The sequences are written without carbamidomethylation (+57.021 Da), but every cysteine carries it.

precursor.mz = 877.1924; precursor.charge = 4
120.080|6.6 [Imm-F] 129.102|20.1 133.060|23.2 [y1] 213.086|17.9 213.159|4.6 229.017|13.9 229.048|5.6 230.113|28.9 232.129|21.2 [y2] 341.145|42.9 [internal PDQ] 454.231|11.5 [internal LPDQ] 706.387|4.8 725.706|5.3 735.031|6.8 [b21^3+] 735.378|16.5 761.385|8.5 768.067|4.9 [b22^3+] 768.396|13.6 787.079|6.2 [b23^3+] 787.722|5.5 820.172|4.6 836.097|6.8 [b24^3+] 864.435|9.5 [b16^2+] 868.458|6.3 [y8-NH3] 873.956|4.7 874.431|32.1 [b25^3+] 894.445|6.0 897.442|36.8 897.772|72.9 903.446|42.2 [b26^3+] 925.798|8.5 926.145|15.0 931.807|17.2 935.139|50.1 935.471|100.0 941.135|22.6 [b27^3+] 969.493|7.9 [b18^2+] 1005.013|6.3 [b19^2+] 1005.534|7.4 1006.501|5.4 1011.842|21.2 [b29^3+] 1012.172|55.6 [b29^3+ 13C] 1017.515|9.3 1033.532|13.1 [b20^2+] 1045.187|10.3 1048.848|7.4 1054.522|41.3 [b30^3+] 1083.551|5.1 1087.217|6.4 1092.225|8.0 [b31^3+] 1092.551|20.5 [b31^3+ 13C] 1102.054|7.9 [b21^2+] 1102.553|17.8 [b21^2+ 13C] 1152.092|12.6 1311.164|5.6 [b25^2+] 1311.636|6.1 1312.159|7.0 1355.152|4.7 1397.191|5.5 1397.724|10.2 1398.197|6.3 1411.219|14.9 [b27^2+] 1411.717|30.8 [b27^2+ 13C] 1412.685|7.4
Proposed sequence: (ac)-AATDIARQVGEGCRTVPLAGHVGFDSLPDQLVN
Confidence: 90%
Alternative assignments: n/a
Theoretical neutral mass: 3504.7420 Da; Precursor error: -0.4 ppm; Share of listed intensity explained: 46%; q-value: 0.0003; Protein match: Septin-6 (SEPTIN6, Q14141); Residues: 2-34; Observed mass: 3504.740 Da

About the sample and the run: Organism(s): Homo sapiens. Recorded for this sample: material: frontal cortex; clinical group: Alzheimer's disease. Proteolysis: Lys-N. How were the spectra acquired? On Orbitrap Eclipse, using HCD.